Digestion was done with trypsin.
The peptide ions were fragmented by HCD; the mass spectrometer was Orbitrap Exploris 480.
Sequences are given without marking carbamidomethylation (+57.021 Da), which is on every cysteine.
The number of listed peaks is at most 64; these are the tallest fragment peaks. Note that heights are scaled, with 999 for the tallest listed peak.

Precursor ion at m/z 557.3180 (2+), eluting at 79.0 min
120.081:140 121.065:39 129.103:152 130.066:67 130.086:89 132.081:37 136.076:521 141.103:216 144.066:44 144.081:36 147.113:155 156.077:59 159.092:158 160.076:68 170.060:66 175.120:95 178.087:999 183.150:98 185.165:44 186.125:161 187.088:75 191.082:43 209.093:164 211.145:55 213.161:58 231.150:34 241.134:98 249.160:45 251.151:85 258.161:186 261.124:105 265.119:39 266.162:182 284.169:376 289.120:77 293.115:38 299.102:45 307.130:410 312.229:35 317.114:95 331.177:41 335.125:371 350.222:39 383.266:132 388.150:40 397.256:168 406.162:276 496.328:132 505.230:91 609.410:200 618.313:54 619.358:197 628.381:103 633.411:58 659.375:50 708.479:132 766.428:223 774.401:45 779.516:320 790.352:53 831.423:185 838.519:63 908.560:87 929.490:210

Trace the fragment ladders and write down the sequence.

A precursor at m/z 557.3180 with charge 2+ means a neutral mass of 1112.621 Da.

y-ion series, C-terminus onward, starting at 19.018 (water plus a proton):
y1 147.113: +128.095 = K
y2 284.169: +137.056 = H
y3 397.256: +113.087 = L/I
y4 496.328: +99.072 = V
y5 609.410: +113.082 = L/I
y6 708.479: +99.069 = V
y7 779.516: +71.037 = A
y8 908.560: +129.044 = E
Step from the final y ion to the whole peptide (MH+): 205.07 = Y with the terminal +42.01

b-ion ladder, read starting at the N-terminus, from a single proton (1.007):
b(n) 335.125: +334.118 = a stretch that the mass alone does not identify
b(n) 406.162: +71.037 = A
b(n) 505.230: +99.068 = V
b(n) 618.313: +113.083 = L/I

The matched peptide reads (ac)-YEAVIVIHK and has a calculated mass of 1112.623 Da. The steps do not tell L from I, so the letters chosen there are not shown by the ladders.

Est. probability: 85%
Ions assigned: 147.11 is y1; 284.17 is y2; 397.26 is y3; 496.33 is y4; 609.41 is y5; 708.48 is y6; 779.52 is y7; 908.56 is y8; 335.13 is b2; 406.16 is b3; 505.23 is b4; 618.31 is b5; 129.10 is y1-H2O; 130.09 is y1-NH3; 266.16 is y2-H2O; 317.11 is b2-H2O; 388.15 is b3-H2O; 178.09 is a1; 307.13 is a2; 185.17 is internal VI-CO; 213.16 is internal VI; 251.15 is internal IH; 312.23 is internal VIV; 350.22 is internal VIH; 383.27 is internal AVIV; 136.08 is immonium Y